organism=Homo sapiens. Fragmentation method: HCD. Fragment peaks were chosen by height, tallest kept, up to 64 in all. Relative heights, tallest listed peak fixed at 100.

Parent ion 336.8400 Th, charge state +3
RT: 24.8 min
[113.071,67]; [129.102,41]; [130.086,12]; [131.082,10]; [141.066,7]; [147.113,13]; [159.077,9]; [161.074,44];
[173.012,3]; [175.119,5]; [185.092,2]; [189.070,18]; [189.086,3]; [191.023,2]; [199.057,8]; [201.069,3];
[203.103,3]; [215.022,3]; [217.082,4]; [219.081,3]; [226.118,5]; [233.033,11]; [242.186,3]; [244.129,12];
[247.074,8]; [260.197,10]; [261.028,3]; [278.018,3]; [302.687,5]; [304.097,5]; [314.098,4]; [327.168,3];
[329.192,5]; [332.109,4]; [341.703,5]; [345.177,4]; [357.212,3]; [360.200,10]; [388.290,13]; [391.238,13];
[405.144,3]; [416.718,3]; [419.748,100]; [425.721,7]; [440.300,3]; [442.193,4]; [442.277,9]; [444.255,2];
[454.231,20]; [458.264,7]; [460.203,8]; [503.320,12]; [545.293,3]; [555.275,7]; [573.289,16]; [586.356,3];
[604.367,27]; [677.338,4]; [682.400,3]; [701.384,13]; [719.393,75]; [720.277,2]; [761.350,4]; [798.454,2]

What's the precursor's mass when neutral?
Neutral mass = 3 × (m/z − 1.00728) = 1007.498 Da.

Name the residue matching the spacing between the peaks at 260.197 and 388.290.
The gap comes to 128.093. The residue that fits is lysine (K), residue mass 128.095.

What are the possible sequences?
TGMDTDKIK
Probability: 0.99

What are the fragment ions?
147.113: y1, 260.197: y2, 388.290: y3, 503.320: y4, 604.367: y5, 302.687: y5^2, 719.393: y6, 360.200: y6^2, 425.721: y7^2, 454.231: y8^2, 159.077: b2, 405.144: b4, 129.102: y1-18, 130.086: y1-17, 242.186: y2-18, 586.356: y5-18, 701.384: y6-18, 416.718: y7-18^2, 141.066: b2-18, 131.082: a2, 304.097: int GMD, 314.098: int DTD-18, 327.168: int TDK-18, 332.109: int DTD, 345.177: int TDK, 357.212: int DKI, 458.264: int TDKI, 460.203: int DTDK

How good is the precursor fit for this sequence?
The calculated m/z is 336.8392, so the error is +2.4 ppm.

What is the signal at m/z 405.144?
Peak m/z 405.144 -> b4: the first 4 residues (TGMD), charge 1+.